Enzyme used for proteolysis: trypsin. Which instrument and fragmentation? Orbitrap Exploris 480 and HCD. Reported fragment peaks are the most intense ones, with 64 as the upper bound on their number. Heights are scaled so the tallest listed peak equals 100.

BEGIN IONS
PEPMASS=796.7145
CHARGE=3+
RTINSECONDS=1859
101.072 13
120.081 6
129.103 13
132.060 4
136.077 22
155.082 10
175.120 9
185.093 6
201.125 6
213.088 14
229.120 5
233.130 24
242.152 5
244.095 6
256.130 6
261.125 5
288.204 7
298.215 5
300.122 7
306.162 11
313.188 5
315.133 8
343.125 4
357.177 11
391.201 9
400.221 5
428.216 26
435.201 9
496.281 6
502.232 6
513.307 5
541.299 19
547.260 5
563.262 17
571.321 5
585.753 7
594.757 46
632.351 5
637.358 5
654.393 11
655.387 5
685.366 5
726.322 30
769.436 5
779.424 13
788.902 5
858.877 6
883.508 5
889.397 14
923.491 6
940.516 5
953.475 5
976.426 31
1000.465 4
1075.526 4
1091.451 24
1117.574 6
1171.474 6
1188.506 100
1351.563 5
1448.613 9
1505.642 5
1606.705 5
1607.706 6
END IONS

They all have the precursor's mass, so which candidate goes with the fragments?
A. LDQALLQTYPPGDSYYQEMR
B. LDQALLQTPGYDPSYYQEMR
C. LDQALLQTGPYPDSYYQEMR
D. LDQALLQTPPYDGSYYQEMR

Best fit: C

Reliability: 0.99
Ion assignments: 101.07 [immonium Q] | 136.08 [immonium Y] | 155.08 [internal-GP] | 175.12 [y1] | 185.09 [internal-PD-28] | 201.13 [a2] | 213.09 [internal-PD] | 229.12 [b2] | 233.13 [internal-PY-28] | 242.15 [internal-LQ] | 244.10 [internal-DQ] | 256.13 [internal-TGP] | 261.13 [internal-PY] | 298.22 [internal-ALL] | 300.12 [internal-PDS] | 306.16 [y2] | 313.19 [internal-QAL] | 315.13 [internal-DQA] | 357.18 [b3] | 400.22 [a4] | 428.22 [b4] | 435.20 [y3] | 513.31 [a5] | 541.30 [b5] | 563.26 [y4] | 585.75 [y9-18(2+)] | 594.76 [y9(2+)] | 637.36 [b6-17] | 654.39 [b6] | 726.32 [y5] | 858.88 [y14-18(2+)] | 883.51 [b8] | 889.40 [y6] | 923.49 [b9-17] | 940.52 [b9] | 976.43 [y7] | 1091.45 [y8] | 1171.47 [y9-17] | 1188.51 [y9] | 1351.56 [y10] | 1448.61 [y11] | 1505.64 [y12] | 1606.71 [y13] | 1607.71 [y13 13C]